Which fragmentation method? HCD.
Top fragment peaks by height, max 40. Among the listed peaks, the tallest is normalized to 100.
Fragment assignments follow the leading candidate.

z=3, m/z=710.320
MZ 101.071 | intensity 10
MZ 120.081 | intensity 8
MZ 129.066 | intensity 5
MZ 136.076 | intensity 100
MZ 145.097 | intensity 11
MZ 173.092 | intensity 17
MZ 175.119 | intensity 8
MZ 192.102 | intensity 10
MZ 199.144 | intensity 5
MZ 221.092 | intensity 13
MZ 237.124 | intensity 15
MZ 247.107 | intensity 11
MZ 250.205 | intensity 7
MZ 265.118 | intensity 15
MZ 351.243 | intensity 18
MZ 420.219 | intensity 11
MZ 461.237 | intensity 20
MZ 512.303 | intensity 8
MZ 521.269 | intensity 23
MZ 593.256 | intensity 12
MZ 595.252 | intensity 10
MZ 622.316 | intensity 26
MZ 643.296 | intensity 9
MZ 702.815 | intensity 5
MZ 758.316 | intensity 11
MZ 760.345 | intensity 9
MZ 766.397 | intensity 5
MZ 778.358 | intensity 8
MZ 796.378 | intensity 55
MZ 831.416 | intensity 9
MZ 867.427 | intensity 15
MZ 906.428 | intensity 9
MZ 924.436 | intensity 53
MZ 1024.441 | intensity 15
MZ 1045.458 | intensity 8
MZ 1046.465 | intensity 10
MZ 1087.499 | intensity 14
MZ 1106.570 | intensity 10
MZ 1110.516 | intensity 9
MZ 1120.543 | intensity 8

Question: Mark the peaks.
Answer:
- y1, 175.119
- y4, 420.219
- y5, 521.269
- y6, 622.316
- y8, 796.378
- y10, 924.436
- y11, 1087.499
- b2, 265.118
- b5, 593.256
- y10-H2O, 906.428
- b2-H2O, 247.107
- b10-H2O, 1024.441
- a2, 237.124
- internal GA, 129.066
- internal TA-CO, 145.097
- internal TA, 173.092
- internal YG, 221.092
- Q immonium, 101.071
- Y immonium, 136.076

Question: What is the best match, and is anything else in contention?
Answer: {"YTAQEYGAGTYGASSTTSTGR": "99%"}

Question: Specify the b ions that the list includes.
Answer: b2 and b5.

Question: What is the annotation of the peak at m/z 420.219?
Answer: At m/z 420.219: y4, corresponding to the last 4 residues (STGR), charge 1+.

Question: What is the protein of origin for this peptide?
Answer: Probable ATP-dependent RNA helicase DDX17 (DDX17, Q92841), residues 650 to 670.

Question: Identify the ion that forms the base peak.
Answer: That peak, m/z 136.076, is Y immonium: the immonium ion of tyrosine.